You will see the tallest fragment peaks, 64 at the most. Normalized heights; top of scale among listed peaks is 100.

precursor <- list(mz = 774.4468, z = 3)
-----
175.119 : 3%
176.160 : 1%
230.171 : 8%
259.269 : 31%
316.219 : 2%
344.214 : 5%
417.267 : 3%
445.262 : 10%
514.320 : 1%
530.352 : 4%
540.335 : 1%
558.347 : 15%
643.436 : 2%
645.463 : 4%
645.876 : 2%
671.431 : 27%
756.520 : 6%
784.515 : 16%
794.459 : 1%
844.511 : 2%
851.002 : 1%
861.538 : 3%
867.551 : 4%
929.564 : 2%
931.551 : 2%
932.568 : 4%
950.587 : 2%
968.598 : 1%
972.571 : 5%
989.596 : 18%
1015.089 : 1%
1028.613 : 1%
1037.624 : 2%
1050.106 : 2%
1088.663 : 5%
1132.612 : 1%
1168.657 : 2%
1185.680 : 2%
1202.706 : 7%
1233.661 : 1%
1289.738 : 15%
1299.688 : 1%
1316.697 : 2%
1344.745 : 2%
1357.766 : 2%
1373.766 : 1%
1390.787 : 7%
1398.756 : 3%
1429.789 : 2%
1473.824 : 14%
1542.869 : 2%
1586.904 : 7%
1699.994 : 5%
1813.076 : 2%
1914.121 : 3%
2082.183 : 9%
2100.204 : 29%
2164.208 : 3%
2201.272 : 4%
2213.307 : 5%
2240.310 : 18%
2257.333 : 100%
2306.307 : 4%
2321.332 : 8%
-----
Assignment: [+229.1629]-NTILIM[+15.9949]TSNVGASELK[+229.1629]R (99%)
PTMs: a TMT 6/10/11-plex tag on the N-terminus, oxidation on M6 and a TMT 6/10/11-plex tag on K16
Calculated mass: 2320.3190 Da
Explained intensity: 48%
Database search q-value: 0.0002
Protein: Negative regulator of genetic competence ClpC/MecB (clpC, P37571)
Residues: 651-667
Precursor neutral mass: 2320.319 Da
Order not shown by the fragments: S13-E14, L15-K16
Ions assigned:
671.431 b4
989.596 y7
784.515 b5
1289.738 y10
558.347 b3
1473.824 y12-CH4SO
445.262 b2
2321.332 prec
230.171 intact tag
1390.787 y11
1202.706 y9
1586.904 y13-CH4SO
756.520 a5
1699.994 y14-CH4SO
1088.663 y8
972.571 y7-NH3
344.214 b1
867.551 b6-CH4SO
530.352 a3
932.568 y6
645.463 y3
175.119 y1
861.538 y5
417.267 a2
1914.121 y16-CH4SO
1185.680 y9-NH3
931.551 b6
316.219 a1
643.436 a4
1813.076 y15-CH4SO
844.511 y5-NH3
540.335 b3-H2O
1373.766 y11-NH3
968.598 b7-CH4SO

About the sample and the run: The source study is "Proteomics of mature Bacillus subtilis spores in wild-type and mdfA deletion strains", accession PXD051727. Organism of origin: Bacillus subtilis PY79. Recorded for this sample: strain: PY79; material: mature spores; extract: high pH reversed-phase peptide fraction; fraction: 7. Digested with trypsin. Measurements were performed with Orbitrap Fusion as the instrument.